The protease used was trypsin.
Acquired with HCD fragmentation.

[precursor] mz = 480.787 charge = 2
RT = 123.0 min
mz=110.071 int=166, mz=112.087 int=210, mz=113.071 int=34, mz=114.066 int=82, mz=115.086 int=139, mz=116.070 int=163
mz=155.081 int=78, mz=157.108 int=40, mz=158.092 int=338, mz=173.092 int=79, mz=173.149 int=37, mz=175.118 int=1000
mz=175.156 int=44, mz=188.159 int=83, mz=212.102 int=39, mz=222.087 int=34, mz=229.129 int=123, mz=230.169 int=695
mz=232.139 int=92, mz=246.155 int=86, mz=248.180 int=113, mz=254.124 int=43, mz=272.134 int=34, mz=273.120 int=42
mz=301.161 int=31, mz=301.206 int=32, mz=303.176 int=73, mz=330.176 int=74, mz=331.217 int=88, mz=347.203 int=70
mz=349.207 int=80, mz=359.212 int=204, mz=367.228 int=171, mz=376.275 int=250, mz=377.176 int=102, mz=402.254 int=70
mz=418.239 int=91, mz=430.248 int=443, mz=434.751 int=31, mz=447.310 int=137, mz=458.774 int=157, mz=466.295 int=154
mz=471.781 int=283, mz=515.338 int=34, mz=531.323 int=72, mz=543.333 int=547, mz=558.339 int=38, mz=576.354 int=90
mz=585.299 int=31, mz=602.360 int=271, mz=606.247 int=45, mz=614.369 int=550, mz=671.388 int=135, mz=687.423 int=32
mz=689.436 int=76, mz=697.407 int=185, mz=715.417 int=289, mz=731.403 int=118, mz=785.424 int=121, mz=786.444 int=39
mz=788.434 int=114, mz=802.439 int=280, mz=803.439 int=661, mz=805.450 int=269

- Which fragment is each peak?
  * 175.12 = y1
* 246.16 = y2
* 347.20 = y3
* 418.24 = y4
* 531.32 = y5
* 602.36 = y6
* 359.21 = b1
* 430.25 = b2
* 543.33 = b3
* 614.37 = b4
* 715.42 = b5
* 157.11 = y1-H2O
* 158.09 = y1-NH3
* 229.13 = y2-NH3
* 330.18 = y3-NH3
* 697.41 = b5-H2O
* 331.22 = a1
* 402.25 = a2
* 515.34 = a3
* 687.42 = a5
* 471.78 = precursor-H2O^2+
* 155.08 = internal-AT-H2O
* 173.09 = internal-AT
* 112.09 = immonium R-NH3
* 230.17 = cleaved tag

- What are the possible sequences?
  {"[TMT6plex]-EAIATAR": 0.95, "[TMT6plex]-EALATAR": 0.05}
Leucine and isoleucine cannot be told apart here.

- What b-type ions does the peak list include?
  b1, b2, b3, b4 and b5.

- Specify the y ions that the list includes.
  y1, y2, y3, y4, y5 and y6.

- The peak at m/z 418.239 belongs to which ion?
  Peak at m/z 418.239, assigned y4: the last 4 residues (ATAR), charge 1+.

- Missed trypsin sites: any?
  No, none.